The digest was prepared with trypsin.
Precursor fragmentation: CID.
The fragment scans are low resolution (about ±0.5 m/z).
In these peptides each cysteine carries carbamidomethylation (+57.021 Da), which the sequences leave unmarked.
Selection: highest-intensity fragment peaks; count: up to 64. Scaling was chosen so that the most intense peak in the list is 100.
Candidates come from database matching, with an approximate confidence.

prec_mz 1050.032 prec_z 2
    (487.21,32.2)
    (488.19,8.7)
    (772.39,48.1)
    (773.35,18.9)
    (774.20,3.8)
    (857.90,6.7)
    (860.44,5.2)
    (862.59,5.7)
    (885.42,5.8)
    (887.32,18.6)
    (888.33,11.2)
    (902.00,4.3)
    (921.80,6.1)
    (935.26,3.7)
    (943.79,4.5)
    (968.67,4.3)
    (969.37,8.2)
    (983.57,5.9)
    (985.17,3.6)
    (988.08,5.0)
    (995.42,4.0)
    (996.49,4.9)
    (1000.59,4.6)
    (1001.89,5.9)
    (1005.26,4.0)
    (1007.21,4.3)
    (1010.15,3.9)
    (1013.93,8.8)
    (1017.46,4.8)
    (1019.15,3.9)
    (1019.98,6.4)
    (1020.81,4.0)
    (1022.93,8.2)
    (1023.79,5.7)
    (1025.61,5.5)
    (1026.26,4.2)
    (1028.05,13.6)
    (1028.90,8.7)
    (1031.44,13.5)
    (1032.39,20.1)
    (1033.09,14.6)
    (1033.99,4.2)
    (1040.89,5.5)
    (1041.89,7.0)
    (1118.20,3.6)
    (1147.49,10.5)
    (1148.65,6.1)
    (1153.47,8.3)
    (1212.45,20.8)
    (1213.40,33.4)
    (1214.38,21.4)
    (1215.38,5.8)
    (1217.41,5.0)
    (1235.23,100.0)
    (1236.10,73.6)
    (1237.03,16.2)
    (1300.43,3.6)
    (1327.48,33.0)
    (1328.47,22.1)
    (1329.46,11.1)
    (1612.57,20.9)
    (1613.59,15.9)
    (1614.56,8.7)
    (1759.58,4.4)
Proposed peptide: [Acetyl]-AARPTIMVTNDDGIDAAGLR
Est. probability: 0.90
Other contenders: none in contention
PTMs: acetylation on the N-terminus; Calculated monoisotopic mass: 2098.0477 Da; Explained intensity: 32%; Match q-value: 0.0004; Stretches of unproven order: A1-V8, T9-D11, G13-D15, A16-R20
Labelled peaks: 487.21 [y5]; 488.19 [y5 13C]; 772.39 [y8]; 773.35 [y8 13C]; 887.32 [y9]; 888.33 [y9 13C]; 1040.89 [p-H2O²⁺]; 1212.45 [b11]; 1217.41 [y12]; 1327.48 [b12]; 1328.47 [b12 13C]; 1612.57 [b15]; 1613.59 [b15 13C]